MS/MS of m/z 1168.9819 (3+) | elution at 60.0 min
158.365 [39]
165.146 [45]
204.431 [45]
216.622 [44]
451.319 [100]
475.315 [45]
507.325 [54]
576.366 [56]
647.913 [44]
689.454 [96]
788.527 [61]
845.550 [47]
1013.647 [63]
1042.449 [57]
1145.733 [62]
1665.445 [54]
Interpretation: [+304.2071]-GLTIVGSVIQGSFLESYGEAQAAEQTIK[+304.2071]
Estimated confidence: 0.60
Alternative assignments: anything else, 0.40
Labelled peaks: 451.32 is y1, 475.32 is b2, 576.37 is b3, 689.45 is b4, 788.53 is b5, 845.55 is b6, 1013.65 is b8-H2O

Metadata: Derived from Mus musculus. Experimental condition: material: medial prefrontal cortex. The digestion used trypsin. Mass spectrometer used: Orbitrap Fusion Lumos.